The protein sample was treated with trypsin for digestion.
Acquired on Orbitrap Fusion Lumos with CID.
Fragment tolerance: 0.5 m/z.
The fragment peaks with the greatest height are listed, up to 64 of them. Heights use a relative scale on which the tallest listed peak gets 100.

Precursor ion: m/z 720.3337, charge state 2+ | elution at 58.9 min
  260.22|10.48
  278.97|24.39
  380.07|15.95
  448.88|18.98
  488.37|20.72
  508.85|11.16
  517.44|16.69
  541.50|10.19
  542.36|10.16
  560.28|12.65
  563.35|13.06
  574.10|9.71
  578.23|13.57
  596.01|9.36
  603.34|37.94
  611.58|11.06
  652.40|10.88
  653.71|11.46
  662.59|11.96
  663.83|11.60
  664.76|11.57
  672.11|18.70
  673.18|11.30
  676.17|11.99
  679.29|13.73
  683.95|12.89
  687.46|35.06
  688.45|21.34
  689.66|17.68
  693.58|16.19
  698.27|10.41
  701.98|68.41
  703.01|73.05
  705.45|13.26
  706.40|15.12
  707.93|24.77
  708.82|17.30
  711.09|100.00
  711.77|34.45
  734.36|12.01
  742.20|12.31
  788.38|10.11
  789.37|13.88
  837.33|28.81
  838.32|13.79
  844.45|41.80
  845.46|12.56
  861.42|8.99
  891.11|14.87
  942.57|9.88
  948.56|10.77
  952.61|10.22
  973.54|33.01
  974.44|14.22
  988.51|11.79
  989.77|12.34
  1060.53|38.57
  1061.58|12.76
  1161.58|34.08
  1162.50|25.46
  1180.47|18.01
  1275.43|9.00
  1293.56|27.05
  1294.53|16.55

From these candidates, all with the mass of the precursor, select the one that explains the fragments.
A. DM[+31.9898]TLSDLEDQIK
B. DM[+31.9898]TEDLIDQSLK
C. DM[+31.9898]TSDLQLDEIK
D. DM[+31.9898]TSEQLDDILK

DM[+31.9898]TSEQLDDILK, choice D. A count of matched b and y ions gives 8 for A, 10 for B, 9 for C and 15 for D.

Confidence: good
Ion assignments:
  260.22 y2+
  488.37 y4+
  603.34 y5+
  844.45 y7+
  973.54 y8+
  1060.53 y9+
  1161.58 y10+
  278.97 b2+
  380.07 b3+
  837.33 b7+
  1180.47 b10+
  1293.56 b11+
  578.23 b5-H2O+
  711.09 p-H2O++
  838.32 b7+ 13C
  845.46 y7+ 13C
  974.44 y8+ 13C
  1061.58 y9+ 13C
  1294.53 b11+ 13C